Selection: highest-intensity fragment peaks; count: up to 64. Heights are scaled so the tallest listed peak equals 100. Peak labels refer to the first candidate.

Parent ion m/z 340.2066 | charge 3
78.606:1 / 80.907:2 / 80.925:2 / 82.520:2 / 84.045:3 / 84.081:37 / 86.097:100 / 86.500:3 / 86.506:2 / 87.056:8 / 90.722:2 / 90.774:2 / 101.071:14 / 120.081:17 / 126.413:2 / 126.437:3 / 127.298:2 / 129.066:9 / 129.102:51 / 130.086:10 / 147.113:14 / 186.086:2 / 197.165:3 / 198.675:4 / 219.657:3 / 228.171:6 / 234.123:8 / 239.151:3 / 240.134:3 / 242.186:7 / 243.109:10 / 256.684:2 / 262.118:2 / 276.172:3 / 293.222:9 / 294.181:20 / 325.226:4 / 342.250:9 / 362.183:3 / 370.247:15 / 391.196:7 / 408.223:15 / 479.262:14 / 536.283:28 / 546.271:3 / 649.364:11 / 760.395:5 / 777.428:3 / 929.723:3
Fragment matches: 84.045 (Q-NH3 immonium) | 84.081 (K-NH3 immonium) | 86.097 (L/I immonium) | 87.056 (N immonium) | 101.071 (Q immonium) | 120.081 (F immonium) | 129.066 (internal-GA) | 129.102 (y1-H2O) | 130.086 (y1-NH3) | 147.113 (y1) | 186.086 (internal-AN) | 234.123 (internal-NF-CO) | 240.134 (y4²⁺) | 242.186 (b2) | 243.109 (internal-GAN) | 262.118 (internal-NF) | 276.172 (y2-H2O) | 294.181 (y2) | 342.250 (a3) | 370.247 (b3) | 391.196 (y3-NH3) | 408.223 (y3) | 479.262 (y4) | 536.283 (y5) | 649.364 (y6) | 760.395 (y7-NH3) | 777.428 (y7)
Likeliest peptide: LKQLGANFK [99%]
Modified residues: none; Formula: C47H79N13O12; Monoisotopic mass: 1017.5971 Da; Precursor error: +0.8 ppm; Share of listed intensity explained: 87%; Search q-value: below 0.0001; Protein: Spindle pole body component (SMACR_05568, A0A8S8ZCX8); Protein positions: 877-885; Observed mass: 1017.598 Da; Residues the ladder does not order: L1-K2

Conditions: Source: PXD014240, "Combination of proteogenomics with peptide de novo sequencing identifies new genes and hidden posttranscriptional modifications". The sample is from Sordaria macrospora. Proteolysis: trypsin.